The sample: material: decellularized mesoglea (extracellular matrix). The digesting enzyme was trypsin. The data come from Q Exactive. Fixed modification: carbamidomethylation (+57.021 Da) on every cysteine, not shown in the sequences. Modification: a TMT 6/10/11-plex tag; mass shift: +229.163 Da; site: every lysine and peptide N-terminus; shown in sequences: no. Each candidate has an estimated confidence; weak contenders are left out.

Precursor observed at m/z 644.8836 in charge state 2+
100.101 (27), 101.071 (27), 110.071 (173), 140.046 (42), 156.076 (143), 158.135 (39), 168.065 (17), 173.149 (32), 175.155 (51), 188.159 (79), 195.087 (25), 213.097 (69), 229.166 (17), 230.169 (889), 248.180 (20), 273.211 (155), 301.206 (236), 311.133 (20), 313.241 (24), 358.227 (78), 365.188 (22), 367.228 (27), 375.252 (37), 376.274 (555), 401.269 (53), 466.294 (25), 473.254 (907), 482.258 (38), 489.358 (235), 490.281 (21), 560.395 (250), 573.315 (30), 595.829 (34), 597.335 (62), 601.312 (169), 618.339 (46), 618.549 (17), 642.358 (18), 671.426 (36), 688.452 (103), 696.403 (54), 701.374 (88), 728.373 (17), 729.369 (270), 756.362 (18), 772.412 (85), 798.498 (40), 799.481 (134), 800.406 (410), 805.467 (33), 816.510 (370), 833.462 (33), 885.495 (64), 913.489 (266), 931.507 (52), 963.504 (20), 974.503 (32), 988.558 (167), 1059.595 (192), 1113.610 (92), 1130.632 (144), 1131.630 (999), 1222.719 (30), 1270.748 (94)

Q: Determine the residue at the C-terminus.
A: K = lysine.

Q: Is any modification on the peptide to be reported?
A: Nope.

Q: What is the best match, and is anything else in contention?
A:
* AGDQQAIK: 99%

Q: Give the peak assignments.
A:
* 376.274 = y1+
* 489.358 = y2+
* 560.395 = y3+
* 688.452 = y4+
* 816.510 = y5+
* 988.558 = y7+
* 301.206 = b1+
* 358.227 = b2+
* 473.254 = b3+
* 601.312 = b4+
* 729.369 = b5+
* 800.406 = b6+
* 913.489 = b7+
* 671.426 = y4-NH3+
* 799.481 = y5-NH3+
* 273.211 = a1+
* 573.315 = a4+
* 701.374 = a5+
* 772.412 = a6+
* 885.495 = a7+
* 101.071 = immonium Q
* 230.169 = whole tag

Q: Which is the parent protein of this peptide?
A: Aminopeptidase (NEMVEDRAFT_v1g179195, A7RL33), residues 149 to 156.

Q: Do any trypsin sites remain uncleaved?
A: No.

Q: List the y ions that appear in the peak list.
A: y1, y2, y3, y4, y5 and y7.

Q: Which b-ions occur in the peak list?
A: b1, b2, b3, b4, b5, b6 and b7.